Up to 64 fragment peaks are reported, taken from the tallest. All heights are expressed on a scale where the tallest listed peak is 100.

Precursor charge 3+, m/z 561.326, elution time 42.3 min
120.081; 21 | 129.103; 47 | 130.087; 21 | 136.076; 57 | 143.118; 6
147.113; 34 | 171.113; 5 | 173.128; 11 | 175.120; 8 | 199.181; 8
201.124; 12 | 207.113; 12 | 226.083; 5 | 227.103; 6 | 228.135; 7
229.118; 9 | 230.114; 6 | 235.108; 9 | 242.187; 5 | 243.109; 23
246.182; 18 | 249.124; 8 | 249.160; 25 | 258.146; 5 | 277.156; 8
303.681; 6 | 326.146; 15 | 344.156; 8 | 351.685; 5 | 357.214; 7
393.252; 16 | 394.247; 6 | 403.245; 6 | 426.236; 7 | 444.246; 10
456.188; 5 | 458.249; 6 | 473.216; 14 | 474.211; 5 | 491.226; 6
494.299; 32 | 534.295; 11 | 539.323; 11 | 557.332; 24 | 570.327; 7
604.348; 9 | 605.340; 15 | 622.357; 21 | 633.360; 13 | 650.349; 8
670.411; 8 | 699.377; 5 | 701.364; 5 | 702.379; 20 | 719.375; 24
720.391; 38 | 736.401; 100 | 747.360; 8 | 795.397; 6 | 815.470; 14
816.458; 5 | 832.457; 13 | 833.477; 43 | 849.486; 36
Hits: {"YLKEVSLLNQTFVK": "very high, 99%"}
Modified residues: none
Formula: C79H128N18O22
Intensity explained: 78%
Backbone bonds with an ion: 11 of 13
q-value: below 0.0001
Marked peaks:
* 120.08 = immonium F
* 129.10 = y1-H2O
* 130.09 = y1-NH3
* 136.08 = immonium Y
* 147.11 = y1
* 173.13 = internal SL-CO
* 201.12 = internal SL
* 228.14 = internal LN
* 229.12 = internal EV
* 230.11 = internal QT
* 242.19 = internal LK
* 243.11 = internal NQ
* 246.18 = y2
* 249.12 = internal TF
* 249.16 = a2
* 258.15 = internal KE
* 277.16 = b2
* 326.15 = internal NQT-H2O
* 344.16 = internal NQT
* 357.21 = internal KEV
* 393.25 = y3
* 444.25 = internal KEVS
* 491.23 = internal NQTF
* 494.30 = y4
* 534.30 = b4
* 604.35 = y5-H2O
* 622.36 = y5
* 633.36 = b5
* 702.38 = b6-H2O
* 719.38 = y6-NH3
* 720.39 = b6
* 736.40 = y6
* 815.47 = b7-H2O
* 816.46 = b7-NH3
* 832.46 = y7-NH3
* 833.48 = b7
* 849.49 = y7

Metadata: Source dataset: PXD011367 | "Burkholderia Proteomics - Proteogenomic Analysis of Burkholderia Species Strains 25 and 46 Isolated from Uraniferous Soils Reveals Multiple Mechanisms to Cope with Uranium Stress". The biological material was derived from Burkholderia sp. H5.7(2011). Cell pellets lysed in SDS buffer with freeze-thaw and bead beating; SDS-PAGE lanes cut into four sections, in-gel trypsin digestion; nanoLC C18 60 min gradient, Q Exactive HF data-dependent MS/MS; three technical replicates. Experimental condition: strain: SRS-46; genome: SAMN08567954; material: cells; treatment: uranyl nitrate; dose: 1000 µM uranium; time: 1 day; medium: 4 M medium with 0.04% yeast extract. Digested with trypsin.